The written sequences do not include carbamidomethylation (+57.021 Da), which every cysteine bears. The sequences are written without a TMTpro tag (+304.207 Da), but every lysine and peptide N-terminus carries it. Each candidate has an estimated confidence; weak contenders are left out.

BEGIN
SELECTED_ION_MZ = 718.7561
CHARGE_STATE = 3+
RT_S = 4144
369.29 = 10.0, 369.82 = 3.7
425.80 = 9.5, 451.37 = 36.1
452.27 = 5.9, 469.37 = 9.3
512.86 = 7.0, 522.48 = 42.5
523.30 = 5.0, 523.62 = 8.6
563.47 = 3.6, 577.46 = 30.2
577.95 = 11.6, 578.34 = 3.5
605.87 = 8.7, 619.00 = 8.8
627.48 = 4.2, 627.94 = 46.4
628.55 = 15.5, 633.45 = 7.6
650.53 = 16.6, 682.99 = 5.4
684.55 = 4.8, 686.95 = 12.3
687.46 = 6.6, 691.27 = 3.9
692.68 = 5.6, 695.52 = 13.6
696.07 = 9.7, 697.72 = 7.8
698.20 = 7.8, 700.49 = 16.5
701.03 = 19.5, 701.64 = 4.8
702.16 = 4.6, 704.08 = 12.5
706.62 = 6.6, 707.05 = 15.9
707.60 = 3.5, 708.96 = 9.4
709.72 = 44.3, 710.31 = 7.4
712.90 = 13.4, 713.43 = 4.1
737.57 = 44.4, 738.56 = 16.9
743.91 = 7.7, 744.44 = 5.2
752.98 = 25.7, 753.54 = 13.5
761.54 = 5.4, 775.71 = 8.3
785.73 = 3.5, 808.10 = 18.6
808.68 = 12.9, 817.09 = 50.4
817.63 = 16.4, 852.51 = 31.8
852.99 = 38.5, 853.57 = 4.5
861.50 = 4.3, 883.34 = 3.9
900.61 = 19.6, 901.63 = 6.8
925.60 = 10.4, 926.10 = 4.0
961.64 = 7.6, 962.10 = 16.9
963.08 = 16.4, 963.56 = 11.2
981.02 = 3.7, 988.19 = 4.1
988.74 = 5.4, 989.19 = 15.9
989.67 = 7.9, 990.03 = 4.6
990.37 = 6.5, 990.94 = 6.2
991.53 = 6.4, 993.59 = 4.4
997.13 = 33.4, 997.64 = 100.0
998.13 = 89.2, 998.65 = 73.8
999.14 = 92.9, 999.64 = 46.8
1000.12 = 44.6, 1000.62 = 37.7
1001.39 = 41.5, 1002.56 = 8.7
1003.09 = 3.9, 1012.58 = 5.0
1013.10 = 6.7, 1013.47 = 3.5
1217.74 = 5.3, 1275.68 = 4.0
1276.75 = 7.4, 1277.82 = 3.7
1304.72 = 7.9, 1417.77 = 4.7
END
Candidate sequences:
- KLSSETYSQAK (0.99)
Chemical formula: C77[13C]21H163N17[15N]6O29; Error: -2.3 ppm; Backbone bonds with an ion: 7 of 10; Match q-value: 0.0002; Taxon: Homo sapiens; Measured neutral mass: 2153.246 Da
Marked peaks: 369.29 [y4++ or b1++], 425.80 [b2++], 451.37 [y1], 452.27 [y1 iso1], 469.37 [b3++], 522.48 [y2], 523.30 [y2 iso1], 577.46 [b5++], 619.00 [b6-H2O++], 627.94 [b6++], 633.45 [y3-NH3], 650.53 [y3], 700.49 [b7-H2O++ or y10-H2O++], 709.72 [b7++ or y10++], 712.90 [precursor-H2O+++], 737.57 [y4 or b1], 752.98 [b8++], 808.10 [b9-H2O++], 817.09 [b9++], 852.51 [b10++], 900.61 [y5], 901.63 [y5 iso1], 1217.74 [y8], 1304.72 [y9]

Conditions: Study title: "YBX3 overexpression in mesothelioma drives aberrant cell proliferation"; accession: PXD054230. The sample analysed here came from Homo sapiens. Recorded for this sample: material: cultured cells; extract: OOPS interface (RNA-bound proteins); mixed conditions: mesothelioma patient-derived cell lines 7T, 8T, 13T and healthy primary control cells. Digestion: trypsin. MS instrument: Orbitrap Fusion Lumos | fragmentation: CID. Fragment tolerance: 0.5 m/z.